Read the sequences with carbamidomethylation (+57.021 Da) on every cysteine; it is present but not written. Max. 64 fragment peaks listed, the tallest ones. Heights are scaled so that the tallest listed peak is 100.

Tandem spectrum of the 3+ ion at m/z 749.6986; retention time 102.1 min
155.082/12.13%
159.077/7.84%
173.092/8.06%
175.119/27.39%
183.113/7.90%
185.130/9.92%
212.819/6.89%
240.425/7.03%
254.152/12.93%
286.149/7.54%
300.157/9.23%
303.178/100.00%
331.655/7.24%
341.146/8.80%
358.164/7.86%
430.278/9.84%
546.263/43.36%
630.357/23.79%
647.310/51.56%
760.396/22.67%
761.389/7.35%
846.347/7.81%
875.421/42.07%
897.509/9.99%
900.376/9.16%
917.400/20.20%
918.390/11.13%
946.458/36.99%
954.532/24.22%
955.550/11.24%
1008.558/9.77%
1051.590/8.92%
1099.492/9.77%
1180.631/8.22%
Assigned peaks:
155.082 → internal-TA-H2O
159.077 → b2
173.092 → internal-TA
175.119 → y1
185.130 → internal-AL
286.149 → y2-NH3
300.157 → internal-LAD
303.178 → y2
546.263 → y5
647.310 → y6
760.396 → y7
846.347 → b9
875.421 → y8
946.458 → y9
1099.492 → b12-H2O
Peptide candidates:
- TGTAEADEAAVTALADLTGADQR (0.90)
Modified residues: none
Chemical formula: C91H151N27O39
Monoisotopic mass: 2246.0662 Da
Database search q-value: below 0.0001
Residues whose order the peaks leave open: T1-G2, T3-A9, A10-L14, G19-D21

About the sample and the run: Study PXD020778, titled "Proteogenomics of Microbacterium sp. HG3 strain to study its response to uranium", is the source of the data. Species of origin: Microbacterium sp. Digestion of the proteins employed trypsin. Instrument of acquisition: Q Exactive HF.